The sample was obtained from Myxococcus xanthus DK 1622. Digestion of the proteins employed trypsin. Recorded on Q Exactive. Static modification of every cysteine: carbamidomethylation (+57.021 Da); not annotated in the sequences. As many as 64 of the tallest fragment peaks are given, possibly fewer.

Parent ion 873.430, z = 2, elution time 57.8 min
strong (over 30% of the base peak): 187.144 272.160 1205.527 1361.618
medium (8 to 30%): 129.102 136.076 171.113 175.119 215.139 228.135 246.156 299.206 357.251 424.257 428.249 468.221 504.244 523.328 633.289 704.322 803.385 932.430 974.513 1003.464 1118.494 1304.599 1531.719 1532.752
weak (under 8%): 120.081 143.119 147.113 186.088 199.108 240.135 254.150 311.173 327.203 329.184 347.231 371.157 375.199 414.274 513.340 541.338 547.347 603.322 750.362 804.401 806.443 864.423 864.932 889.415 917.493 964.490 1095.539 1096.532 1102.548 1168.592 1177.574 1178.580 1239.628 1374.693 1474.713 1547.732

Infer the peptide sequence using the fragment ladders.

Neutral precursor mass: 1744.845 Da, from m/z 873.430 at charge 2+.

y ladder from the C-terminus, baseline water + proton = 19.018:
y1 175.119: +156.101 = R
y2 246.156: +71.037 = A
y3 375.199: +129.043 = E
y4 504.244: +129.045 = E
y5 633.289: +129.045 = E
y6 704.322: +71.033 = A
y7 803.385: +99.063 = V
y8 932.430: +129.045 = E
y9 1003.464: +71.034 = A
y10 1118.494: +115.030 = D
y11 1205.527: +87.033 = S
y12 1304.599: +99.072 = V
y13 1361.618: +57.019 = G
y14 1474.713: +113.095 = L/I
y15 1531.719: +57.006 = G
From the last y ion to the whole peptide (MH+): 214.13 = a gap (could be L/I + T, in either order)

b ions: N-terminus first, starting mass one proton (1.007):
b2 215.139: +214.132 = a gap (could be L/I + T, in either order)
b3 272.160: +57.021 = G
b? 541.338: +269.178 = a gap (could be L/I + R, in either order)

Sequence with mass gaps: [214.132]GLGVSDAEVAEEEAR. L stands for leucine or isoleucine, which have the same mass.

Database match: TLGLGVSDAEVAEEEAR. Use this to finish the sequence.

TL accounts for the 214.132 gap (calc. 214.132).
Whole peptide: calculated 1744.848 Da, measured 1744.845.

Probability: 0.99
Explained peaks:
143.119 → internal LG-CO
171.113 → internal LG
175.119 → y1
187.144 → a2
215.139 → b2
228.135 → internal GLG
246.156 → y2
254.150 → b3-H2O
272.160 → b3
327.203 → internal GLGV
375.199 → y3
424.257 → b5-H2O
504.244 → y4
513.340 → a6
523.328 → b6-H2O
541.338 → b6
633.289 → y5
704.322 → y6
803.385 → y7
864.423 → p-H2O²⁺
864.932 → p-H2O²⁺ 13C
932.430 → y8
1003.464 → y9
1118.494 → y10
1205.527 → y11
1304.599 → y12
1361.618 → y13
1474.713 → y14
1531.719 → y15